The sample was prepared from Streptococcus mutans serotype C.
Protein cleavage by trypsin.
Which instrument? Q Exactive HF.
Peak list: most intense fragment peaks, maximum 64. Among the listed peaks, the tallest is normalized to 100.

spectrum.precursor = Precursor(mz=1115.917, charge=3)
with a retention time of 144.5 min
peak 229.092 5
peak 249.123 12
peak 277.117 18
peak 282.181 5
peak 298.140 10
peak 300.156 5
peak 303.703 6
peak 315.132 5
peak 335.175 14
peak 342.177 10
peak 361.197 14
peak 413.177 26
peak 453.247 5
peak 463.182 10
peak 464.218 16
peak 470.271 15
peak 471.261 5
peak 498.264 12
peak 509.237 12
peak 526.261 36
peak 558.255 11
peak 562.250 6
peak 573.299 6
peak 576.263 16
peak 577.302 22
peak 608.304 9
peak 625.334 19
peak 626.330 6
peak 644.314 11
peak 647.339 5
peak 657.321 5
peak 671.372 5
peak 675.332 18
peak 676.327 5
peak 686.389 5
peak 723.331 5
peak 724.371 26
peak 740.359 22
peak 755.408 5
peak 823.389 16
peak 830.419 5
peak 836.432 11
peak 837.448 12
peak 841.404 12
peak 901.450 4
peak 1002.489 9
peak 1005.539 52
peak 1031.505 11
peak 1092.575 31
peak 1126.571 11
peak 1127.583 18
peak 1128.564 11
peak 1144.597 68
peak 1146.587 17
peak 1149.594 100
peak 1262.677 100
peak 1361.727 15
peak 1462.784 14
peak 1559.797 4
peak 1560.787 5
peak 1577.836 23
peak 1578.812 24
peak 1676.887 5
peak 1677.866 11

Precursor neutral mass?
3344.729 Da, the result of (m/z minus 1.00728) times 3.

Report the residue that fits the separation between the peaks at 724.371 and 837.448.
A difference of 113.077 is observed; it matches leucine or isoleucine (L/I), residue mass 113.084.

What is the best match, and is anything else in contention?
EFIDAVKNNIPSNNLVDTVIGSPALFLEGMK [almost certain, 99%]

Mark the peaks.
1149.594  y11
1262.677  y12
1144.597  b10
1005.539  y9
526.261  PSNNL internal
1092.575  y10
724.371  y6
413.177  PSNN internal
1577.836  y15
577.302  y5
277.117  b2
1127.583  b21(2+)
675.332  b6
464.218  y4
576.263  b5
1361.727  y13
470.271  KNNI internal
335.175  y3
1462.784  y14
837.448  y7
249.123  a2
558.255  b5-H2O
1031.505  b9
1126.571  b10-H2O
342.177  NNI internal
282.181  PAL internal
657.321  b6-H2O
229.092  NN internal
647.339  a6
300.156  IDA internal
671.372  PALFLE internal
1676.887  y16
1560.787  y15-NH3
1559.797  y15-H2O

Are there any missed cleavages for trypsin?
1: after K7.